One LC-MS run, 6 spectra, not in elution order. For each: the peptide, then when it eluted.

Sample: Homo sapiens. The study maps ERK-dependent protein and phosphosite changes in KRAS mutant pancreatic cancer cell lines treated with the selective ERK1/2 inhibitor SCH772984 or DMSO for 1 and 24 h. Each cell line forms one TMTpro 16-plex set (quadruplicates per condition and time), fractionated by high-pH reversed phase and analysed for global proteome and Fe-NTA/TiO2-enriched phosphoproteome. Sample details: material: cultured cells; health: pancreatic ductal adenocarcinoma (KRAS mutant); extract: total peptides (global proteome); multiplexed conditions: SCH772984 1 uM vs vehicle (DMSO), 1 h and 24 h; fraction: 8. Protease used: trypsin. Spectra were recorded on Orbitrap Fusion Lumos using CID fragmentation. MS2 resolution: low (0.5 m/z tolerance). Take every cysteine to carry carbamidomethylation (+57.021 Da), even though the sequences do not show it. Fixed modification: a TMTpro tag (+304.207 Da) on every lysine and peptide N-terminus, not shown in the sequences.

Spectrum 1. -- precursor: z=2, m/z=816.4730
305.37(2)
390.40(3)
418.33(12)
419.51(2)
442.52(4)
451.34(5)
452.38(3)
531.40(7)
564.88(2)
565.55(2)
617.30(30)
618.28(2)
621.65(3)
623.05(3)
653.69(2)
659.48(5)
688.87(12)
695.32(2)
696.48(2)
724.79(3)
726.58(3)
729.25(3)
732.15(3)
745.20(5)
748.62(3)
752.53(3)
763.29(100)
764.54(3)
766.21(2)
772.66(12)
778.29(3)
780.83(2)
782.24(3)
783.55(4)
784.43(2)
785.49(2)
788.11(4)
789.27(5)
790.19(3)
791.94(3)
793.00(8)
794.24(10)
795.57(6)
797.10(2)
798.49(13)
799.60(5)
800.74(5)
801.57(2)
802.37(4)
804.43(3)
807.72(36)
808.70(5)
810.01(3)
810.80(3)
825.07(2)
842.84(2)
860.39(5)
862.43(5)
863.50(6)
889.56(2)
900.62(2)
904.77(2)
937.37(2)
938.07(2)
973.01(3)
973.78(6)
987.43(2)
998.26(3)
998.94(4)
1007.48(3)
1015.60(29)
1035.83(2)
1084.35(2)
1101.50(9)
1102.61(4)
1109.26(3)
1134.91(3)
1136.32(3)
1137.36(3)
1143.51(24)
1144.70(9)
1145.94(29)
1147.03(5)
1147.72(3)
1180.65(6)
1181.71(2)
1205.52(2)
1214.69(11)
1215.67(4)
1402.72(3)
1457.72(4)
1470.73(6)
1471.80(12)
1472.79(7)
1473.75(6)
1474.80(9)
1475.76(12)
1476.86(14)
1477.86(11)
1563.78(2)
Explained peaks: a1+ 390.40; b1+ 418.33; b1+ 13C 419.51; b2+ 531.40; y6+ 617.30; y6+ 13C 618.28; b3+ 659.48; b4+ 772.66; p-H2O++ 807.72; y8+ 860.39; b5+ 900.62; b6+ 1015.60; y10+ 1101.50; y10+ 13C 1102.61; y11+ 1214.69; y11+ 13C 1215.67
Sequences that fit:
  LIQIQDNGTGIR [0.99]
tR = 68.3 min

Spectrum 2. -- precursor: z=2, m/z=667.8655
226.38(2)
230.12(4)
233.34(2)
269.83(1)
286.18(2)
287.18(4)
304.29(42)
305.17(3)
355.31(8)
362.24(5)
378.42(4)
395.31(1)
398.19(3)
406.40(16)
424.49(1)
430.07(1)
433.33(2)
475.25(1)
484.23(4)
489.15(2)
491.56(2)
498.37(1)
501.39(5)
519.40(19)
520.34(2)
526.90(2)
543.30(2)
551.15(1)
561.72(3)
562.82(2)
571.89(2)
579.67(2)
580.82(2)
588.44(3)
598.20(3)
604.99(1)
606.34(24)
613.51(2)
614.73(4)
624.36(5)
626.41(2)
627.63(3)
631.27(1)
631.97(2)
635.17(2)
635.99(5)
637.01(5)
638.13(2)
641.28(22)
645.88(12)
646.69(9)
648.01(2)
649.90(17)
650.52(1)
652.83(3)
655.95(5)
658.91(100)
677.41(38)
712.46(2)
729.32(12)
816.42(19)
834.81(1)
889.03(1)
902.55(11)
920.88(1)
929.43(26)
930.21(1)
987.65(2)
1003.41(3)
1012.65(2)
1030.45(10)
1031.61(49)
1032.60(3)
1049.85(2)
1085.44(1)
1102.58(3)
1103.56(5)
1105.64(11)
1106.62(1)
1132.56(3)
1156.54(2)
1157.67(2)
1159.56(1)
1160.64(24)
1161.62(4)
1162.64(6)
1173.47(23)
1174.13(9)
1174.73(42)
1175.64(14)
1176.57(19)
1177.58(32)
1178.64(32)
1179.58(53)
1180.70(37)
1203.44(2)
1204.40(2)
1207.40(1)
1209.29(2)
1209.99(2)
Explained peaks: y2-H2O+ 286.18; y2-NH3+ 287.18; y2+ 304.29; a1+ 378.42; b1+ 406.40; b2-H2O+ 501.39; b2+ 519.40; b2+ 13C 520.34; y4-H2O+ 543.30; b3-H2O+ 588.44; b3+ 606.34; y5-NH3+ 641.28; p-H2O++ 658.91; b4+ 677.41; y6+ 729.32; y7+ 816.42; b6+ 902.55; y8+ 929.43; b7+ 1031.61; b7+ 13C 1032.60; b8+ 1160.64; b8+ 13C 1161.62
Sequences that fit:
  TLSAPQEER [0.99]
tR = 26.8 min

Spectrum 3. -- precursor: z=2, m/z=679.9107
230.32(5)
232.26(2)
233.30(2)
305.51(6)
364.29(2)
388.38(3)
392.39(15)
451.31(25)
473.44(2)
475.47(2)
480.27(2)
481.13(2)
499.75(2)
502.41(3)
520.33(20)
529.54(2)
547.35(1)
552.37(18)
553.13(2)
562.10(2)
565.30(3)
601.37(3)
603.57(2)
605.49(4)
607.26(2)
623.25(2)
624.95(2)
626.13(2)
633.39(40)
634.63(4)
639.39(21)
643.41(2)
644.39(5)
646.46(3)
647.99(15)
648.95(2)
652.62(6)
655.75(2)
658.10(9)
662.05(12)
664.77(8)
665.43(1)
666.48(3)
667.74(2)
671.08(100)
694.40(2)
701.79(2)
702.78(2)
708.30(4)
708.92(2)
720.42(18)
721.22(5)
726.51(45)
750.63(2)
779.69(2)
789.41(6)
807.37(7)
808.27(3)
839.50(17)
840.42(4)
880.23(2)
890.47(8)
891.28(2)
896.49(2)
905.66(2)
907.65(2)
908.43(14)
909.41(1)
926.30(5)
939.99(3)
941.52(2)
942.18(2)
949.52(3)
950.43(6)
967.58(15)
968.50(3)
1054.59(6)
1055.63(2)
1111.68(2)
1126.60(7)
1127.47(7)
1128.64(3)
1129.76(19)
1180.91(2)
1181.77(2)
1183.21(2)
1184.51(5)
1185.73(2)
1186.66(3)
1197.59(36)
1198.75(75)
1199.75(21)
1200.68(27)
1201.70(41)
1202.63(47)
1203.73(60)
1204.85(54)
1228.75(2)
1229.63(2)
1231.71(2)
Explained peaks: a1+ 364.29; b1+ 392.39; y1+ 451.31; b2-H2O+ 502.41; b2+ 520.33; y2+ 552.37; a3+ 605.49; b3+ 633.39; y3+ 639.39; p-H2O++ 671.08; b4+ 720.42; y4+ 726.51; b5-H2O+ 789.41; b5+ 807.37; b5+ 13C 808.27; y5+ 839.50; y5+ 13C 840.42; b6-H2O+ 890.47; b6-H2O+ 13C 891.28; b6+ 908.43; b6+ 13C 909.41; y6-H2O+ 949.52; y6+ 967.58; y6+ 13C 968.50
Sequences that fit:
  SQLSSTK [0.98]
tR = 27.9 min

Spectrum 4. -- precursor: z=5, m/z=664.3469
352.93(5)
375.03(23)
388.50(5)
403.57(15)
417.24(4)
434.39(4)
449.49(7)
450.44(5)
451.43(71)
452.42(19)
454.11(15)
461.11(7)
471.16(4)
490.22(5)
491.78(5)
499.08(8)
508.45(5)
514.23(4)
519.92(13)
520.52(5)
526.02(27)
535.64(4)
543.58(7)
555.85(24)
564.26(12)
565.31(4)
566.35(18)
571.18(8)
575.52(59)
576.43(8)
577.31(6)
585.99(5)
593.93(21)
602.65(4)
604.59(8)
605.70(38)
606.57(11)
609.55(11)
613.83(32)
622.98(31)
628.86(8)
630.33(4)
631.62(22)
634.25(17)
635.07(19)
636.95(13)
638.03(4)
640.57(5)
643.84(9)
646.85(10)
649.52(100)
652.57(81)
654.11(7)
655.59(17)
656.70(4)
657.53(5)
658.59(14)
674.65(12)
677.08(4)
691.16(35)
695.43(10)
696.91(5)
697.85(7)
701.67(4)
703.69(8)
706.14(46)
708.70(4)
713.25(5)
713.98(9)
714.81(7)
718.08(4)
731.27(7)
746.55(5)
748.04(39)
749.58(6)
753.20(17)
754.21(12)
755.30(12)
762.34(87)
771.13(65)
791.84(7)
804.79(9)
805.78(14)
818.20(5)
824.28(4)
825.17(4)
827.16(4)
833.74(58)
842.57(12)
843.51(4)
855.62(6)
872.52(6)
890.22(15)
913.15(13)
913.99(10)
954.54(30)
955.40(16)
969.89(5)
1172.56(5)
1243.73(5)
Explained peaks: y1+ 451.43; y1+ 13C 452.42; y6++ 519.92; b8++ 634.25; y15+++ 646.85; y9++ 649.52; b9++ 691.16; y10++ 706.14; b11++ 804.79; y12++ 827.16; b12++ 833.74; y13++ 855.62; b13++ 890.22; y14++ 913.15; b14++ 954.54
Sequences that fit:
  M(ox)HDYDGNNLLDGLELSTAITHVHK [0.99]
tR = 95.3 min

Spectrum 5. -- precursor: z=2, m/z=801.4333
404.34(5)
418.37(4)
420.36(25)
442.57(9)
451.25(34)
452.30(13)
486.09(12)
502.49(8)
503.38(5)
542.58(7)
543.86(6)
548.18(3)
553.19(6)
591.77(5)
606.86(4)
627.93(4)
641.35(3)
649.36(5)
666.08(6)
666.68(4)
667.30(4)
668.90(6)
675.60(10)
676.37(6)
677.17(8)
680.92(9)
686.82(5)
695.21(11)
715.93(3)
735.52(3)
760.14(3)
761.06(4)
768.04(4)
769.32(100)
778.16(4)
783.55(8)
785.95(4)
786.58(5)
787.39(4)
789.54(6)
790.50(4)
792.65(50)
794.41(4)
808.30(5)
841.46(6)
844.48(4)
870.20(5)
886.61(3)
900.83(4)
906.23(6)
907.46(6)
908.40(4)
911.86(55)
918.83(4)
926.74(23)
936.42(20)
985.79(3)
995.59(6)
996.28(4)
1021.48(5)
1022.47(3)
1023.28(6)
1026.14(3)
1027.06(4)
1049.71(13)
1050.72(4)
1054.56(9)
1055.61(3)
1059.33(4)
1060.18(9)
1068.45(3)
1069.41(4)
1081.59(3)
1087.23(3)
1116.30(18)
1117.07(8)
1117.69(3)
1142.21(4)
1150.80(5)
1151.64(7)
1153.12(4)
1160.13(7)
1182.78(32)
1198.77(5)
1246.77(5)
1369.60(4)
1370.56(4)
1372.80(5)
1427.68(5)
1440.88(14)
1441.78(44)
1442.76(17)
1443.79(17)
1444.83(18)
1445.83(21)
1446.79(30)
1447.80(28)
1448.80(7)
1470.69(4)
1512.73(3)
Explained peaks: b1+ 420.36; y4+ 553.19; y5-NH3+ 649.36; b3+ 695.21; p-H2O++ 792.65; y6+ 794.41; b5+ 936.42; b6+ 1049.71; b6+ 13C 1050.72; y8+ 1054.56; y8+ 13C 1055.61; y9+ 1182.78; b8-H2O+ 1246.77; b9+ 1427.68
Sequences that fit:
  DQFLQLSQYR [0.99]
tR = 76.2 min

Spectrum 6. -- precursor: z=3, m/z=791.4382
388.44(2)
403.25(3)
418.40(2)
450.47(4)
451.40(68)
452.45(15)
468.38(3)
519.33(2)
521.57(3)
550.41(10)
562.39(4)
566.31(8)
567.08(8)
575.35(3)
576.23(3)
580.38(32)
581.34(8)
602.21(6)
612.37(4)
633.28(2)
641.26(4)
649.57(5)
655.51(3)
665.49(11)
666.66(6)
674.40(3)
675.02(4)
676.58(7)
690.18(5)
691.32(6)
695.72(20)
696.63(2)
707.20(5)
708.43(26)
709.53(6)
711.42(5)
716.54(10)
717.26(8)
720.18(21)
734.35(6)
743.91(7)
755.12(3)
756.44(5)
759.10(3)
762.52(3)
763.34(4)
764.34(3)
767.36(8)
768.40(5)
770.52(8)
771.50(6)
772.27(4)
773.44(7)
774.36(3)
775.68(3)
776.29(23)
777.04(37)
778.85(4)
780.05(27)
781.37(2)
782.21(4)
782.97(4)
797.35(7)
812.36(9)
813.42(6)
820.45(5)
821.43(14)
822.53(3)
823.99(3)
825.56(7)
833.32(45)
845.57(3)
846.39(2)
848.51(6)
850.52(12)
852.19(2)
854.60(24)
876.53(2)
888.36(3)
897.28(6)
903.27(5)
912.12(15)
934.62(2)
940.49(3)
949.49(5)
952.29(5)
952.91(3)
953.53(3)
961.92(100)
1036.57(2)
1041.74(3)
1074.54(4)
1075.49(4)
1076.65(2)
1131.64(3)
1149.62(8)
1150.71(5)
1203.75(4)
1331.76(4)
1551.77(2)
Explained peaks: b1+ 418.40; y1+ 451.40; y1+ 13C 452.45; b2+ 519.33; y2-H2O+ 562.39; b8-H2O++ 566.31; b8++ 575.35; y2+ 580.38; y2+ 13C 581.34; y7++ 612.37; y3+ 708.43; y3+ 13C 709.53; b10++ 720.18; b11-H2O++ 767.36; b11++ 776.29; y4+ 821.43; y4+ 13C 822.53; b12++ 833.32; b5+ 848.51; y5+ 934.62; b6+ 949.49; b14++ 961.92; b7+ 1036.57; b8-H2O+ 1131.64; b8+ 1149.62; b8+ 13C 1150.71; b11+ 1551.77
Sequences that fit:
  LTNSQTSLCEILQEK [0.99]
tR = 98.3 min